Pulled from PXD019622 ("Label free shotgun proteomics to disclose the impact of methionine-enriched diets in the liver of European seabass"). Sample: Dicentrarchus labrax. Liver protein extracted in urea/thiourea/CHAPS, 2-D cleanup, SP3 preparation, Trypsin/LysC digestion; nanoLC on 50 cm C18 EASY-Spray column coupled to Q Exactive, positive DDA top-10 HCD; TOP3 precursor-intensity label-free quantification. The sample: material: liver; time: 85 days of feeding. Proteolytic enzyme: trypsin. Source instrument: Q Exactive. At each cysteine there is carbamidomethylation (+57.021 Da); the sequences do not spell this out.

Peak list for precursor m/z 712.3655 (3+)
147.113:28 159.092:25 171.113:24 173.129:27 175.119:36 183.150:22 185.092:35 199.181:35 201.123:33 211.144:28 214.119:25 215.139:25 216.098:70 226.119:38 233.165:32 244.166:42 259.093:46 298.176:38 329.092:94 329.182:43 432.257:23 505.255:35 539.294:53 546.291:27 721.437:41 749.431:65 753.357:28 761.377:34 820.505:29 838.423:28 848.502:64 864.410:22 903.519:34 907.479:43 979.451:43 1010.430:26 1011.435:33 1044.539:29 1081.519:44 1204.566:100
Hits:
1. TNLIVNYLPQSMTQDELR, good, 90%
Formula: C92H151N25O31S
Mass error: +0.8 ppm
Intensity explained: 21%
Cleavages seen: 6 of 17
Neutral mass: 2134.075 Da
Order not fixed by the main ion series: T1-N2, I4-L8, P9-Q10, S11-M12, T13-L17
Fragment ions:
175.119  y1
216.098  b2
329.182  b3
761.377  y6
979.451  y8
1204.566  y10